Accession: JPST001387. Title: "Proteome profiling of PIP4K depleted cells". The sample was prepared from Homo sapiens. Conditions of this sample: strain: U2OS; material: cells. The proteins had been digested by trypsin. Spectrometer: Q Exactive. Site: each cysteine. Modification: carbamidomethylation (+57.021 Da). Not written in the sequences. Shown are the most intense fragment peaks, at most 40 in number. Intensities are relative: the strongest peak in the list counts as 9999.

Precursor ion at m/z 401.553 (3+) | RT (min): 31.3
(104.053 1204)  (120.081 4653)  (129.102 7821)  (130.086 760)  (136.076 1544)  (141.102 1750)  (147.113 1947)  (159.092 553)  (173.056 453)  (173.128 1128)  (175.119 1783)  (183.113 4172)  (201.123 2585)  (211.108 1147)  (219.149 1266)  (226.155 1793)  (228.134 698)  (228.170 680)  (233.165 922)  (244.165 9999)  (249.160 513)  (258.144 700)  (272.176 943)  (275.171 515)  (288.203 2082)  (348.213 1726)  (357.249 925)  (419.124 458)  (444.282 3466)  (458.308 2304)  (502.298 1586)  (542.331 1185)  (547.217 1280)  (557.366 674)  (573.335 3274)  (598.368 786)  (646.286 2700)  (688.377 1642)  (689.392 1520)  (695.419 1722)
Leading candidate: VKGDMDISLPK (near certain)
Elemental formula: C52H91N13O17S | Matched intensity: 42% | Backbone bonds with an ion: 6 of 10 | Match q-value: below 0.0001 | Neutral mass: 1201.637 Da | Residues the ladder does not order: V1-K2, G3-D6
Interpreted peaks:
104.05  M immonium
129.10  y1-H2O
130.09  y1-NH3
147.11  y1
226.16  y2-H2O
228.17  b2
244.17  y2
357.25  y3
419.12  GDMD internal
444.28  y4
557.37  y5
646.29  b6